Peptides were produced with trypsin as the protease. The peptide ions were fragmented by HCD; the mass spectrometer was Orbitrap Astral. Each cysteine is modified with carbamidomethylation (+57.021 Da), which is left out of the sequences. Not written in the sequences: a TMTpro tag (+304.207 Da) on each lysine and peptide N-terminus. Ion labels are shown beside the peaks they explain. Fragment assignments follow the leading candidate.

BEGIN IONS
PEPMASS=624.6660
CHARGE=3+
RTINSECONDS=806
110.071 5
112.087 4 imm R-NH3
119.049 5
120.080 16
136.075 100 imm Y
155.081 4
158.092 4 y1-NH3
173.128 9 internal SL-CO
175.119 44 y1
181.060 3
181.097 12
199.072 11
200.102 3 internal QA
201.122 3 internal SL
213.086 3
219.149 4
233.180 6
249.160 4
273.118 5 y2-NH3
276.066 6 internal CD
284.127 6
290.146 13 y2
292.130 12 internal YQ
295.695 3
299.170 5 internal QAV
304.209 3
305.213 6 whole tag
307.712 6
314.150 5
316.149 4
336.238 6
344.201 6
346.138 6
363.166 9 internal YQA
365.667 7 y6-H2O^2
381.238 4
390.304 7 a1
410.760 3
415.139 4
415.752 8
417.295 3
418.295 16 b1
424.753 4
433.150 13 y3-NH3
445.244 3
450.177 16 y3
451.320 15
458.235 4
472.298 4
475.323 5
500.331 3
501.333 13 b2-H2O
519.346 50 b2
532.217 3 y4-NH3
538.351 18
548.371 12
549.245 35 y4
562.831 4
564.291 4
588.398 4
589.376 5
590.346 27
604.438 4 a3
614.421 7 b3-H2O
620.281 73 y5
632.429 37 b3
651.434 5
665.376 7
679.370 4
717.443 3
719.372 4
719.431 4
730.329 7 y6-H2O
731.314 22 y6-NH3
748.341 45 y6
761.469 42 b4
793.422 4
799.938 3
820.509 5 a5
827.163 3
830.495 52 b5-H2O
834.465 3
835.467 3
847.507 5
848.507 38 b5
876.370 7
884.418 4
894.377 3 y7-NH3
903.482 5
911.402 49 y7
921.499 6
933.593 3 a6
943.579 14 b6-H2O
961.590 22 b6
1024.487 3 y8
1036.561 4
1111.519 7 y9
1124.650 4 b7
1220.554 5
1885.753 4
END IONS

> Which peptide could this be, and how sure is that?
LTLESLYQAVCDR (prob. 0.99)
Likely co-fragmented peptide: GIDPFSLDALSK, 3+, precursor 624.36. Ions: y1 451.32, b2 475.32, y2 538.35, b3 590.35, y3 651.43, b5 834.47, b6 921.50